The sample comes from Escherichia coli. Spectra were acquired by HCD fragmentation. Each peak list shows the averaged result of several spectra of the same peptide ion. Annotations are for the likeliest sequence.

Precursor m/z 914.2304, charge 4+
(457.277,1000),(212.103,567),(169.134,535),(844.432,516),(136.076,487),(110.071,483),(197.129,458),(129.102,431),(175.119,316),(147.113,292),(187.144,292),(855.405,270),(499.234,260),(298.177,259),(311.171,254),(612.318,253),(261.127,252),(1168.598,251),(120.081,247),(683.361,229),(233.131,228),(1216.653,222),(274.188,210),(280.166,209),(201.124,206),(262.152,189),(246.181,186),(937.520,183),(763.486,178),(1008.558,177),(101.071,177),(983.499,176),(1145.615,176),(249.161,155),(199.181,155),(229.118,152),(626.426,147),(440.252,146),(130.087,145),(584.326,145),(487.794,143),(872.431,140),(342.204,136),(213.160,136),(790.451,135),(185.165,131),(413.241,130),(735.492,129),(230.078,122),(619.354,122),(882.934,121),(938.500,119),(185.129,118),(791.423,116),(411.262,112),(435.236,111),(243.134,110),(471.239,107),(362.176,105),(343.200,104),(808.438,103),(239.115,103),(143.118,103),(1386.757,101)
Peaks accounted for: {"110.07": "imm. H", "120.08": "imm. F", "129.10": "y1-18", "130.09": "y1-17", "136.08": "imm. Y", "147.11": "y1", "185.13": "int. IA", "197.13": "b2-64", "201.12": "int. VT", "212.10": "int. PN", "233.13": "a2", "239.12": "int. TH", "246.18": "y2", "261.13": "b2", "298.18": "b3-64", "311.17": "int. PNV", "343.20": "y3-17", "362.18": "b3", "411.26": "int. PVTI", "435.24": "b4-64", "440.25": "y4-17", "457.28": "y4", "471.24": "a4", "499.23": "b4", "584.33": "a5", "612.32": "b5", "619.35": "b6-64", "683.36": "b6", "790.45": "y7", "808.44": "y16^2", "855.41": "b8", "937.52": "y8", "983.50": "b9", "1008.56": "y9", "1145.62": "y10", "1216.65": "y11", "1386.76": "y13"}
Proposed peptide: M(+15.99)LTHIAGDKPVTILTATSGDTGAAVAHAFYGLPNVK (fairly high, 90%)
Theoretical neutral mass: 3652.8923 Da; Backbone bonds with an ion: 17 of 35; Source protein: Threonine synthase (thrC, P00934); Protein's organism: Escherichia coli; Order not shown by the fragments: M1-L2, G7-D8, P10-D20, T21-A23, A24-V25, Y30-L32, P33-N34